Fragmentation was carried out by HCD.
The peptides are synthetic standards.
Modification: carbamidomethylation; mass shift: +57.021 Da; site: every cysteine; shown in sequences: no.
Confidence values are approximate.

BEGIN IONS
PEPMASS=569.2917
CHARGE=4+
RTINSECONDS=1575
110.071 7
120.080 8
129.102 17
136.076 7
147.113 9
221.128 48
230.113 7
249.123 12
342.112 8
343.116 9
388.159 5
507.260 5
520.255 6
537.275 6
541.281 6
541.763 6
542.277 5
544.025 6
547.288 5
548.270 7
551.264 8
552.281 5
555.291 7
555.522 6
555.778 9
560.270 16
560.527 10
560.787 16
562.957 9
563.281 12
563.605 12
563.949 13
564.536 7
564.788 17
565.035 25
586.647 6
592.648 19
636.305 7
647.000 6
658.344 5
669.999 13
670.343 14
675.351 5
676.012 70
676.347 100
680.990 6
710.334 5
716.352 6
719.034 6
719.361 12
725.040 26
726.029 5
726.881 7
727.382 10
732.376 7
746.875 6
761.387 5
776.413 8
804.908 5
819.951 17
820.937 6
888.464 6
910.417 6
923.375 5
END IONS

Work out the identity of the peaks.
y1+	147.113
y12++	726.881
y13++	776.413
y14++	819.951
y15++	888.464
y15+++	592.648
y16+++	647.000
y17+++	676.012
y17++++	507.260
y18+++	725.040
y18++++	544.025
b2+	249.123
b9++	541.763
y1-H2O+	129.102
a2+	221.128
prec-H2O++++	564.788
prec-NH3++++	565.035
int(SYH)	388.159
imm H	110.071
imm F	120.080
imm Y	136.076
y17+++ iso1	676.347
y12++ iso1	727.382

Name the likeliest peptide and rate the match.
TFSYHSVFIQHRVTHTGEK
Reliability: 98%
Also possible: none close